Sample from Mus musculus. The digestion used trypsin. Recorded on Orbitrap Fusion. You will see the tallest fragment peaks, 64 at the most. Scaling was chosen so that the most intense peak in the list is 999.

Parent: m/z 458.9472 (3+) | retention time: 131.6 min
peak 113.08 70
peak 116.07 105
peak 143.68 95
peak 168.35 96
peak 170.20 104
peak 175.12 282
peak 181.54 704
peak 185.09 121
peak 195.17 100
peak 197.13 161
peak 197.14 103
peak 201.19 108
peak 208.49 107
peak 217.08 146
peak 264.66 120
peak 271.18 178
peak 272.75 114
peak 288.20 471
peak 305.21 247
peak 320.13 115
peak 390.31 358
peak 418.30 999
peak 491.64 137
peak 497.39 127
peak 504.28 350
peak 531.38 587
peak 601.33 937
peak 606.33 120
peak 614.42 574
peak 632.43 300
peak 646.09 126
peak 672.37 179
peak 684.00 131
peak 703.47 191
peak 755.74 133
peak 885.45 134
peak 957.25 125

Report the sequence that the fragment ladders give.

The neutral mass calculated from the precursor m/z 458.9472 and charge 3+ is 1373.820 Da.

y ions in order from the C-terminus, measured from water plus a proton (19.018):
y1 175.12: +156.10 = R
y2 288.20: +113.08 = L/I
y4 504.28: +216.08 = a gap that fits C + L/I, or D + T, or E + S (order open)
y5 601.33: +97.05 = P
y6 672.37: +71.04 = A
From the final y ion to the whole peptide (MH+): 702.46 = an unresolved gap

b ladder, starting at 1.007 for a proton, read from the N-terminus:
b1 418.30: +417.29 = L/I with the terminal +304.21
b2 531.38: +113.08 = L/I
b3 632.43: +101.05 = T
b4 703.47: +71.04 = A

So far the sequence reads [+304.2071]-LLTAAP[gap 216.08]LR, with masses in place of the unread parts. Mass does not tell L from I, so L stands for either.

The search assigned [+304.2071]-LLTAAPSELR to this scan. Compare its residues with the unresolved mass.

Gap 216.08 -> SE (216.075)
The whole peptide comes to 1373.820 Da, against 1373.820 measured.

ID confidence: 0.99
Fragment ions:
* 175.12 = y1
* 288.20 = y2
* 504.28 = y4
* 601.33 = y5
* 672.37 = y6
* 418.30 = b1
* 531.38 = b2
* 632.43 = b3
* 703.47 = b4
* 271.18 = y2-NH3
* 614.42 = b3-H2O
* 390.31 = a1
* 185.09 = PS internal
* 217.08 = SE internal
* 305.21 = cleaved tag